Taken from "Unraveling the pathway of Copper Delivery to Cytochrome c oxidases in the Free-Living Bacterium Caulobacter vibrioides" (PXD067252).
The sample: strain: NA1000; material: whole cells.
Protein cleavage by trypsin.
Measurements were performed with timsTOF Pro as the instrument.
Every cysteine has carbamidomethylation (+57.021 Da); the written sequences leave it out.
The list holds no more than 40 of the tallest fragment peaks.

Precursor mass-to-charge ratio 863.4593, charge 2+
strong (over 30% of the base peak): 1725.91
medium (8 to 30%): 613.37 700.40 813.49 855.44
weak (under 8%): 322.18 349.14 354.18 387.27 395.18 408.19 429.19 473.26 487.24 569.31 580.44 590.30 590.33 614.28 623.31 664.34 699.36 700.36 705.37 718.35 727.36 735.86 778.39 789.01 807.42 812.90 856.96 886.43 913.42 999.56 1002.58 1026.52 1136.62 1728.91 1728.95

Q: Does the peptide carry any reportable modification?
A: Modifications to report: none.

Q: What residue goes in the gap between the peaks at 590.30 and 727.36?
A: The gap amounts to 137.06; the matching residue is histidine (H) at residue mass 137.06.

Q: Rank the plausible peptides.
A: LGFSNAHWISPELVR, firm, 99%

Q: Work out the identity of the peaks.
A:
y(3): 387.27
y(5): 613.37
y(6): 700.40
y(7): 813.49
y(8): 999.56
y(9): 1136.62
y(13)^2: 778.39
b(6): 590.30
b(7): 727.36
b(8): 913.42
b(9): 1026.52
b(13)-NH3^2: 718.35
a(7): 699.36
prec: 1725.91

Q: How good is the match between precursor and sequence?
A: Theoretical m/z = 863.4572, thus error = +2.4 ppm.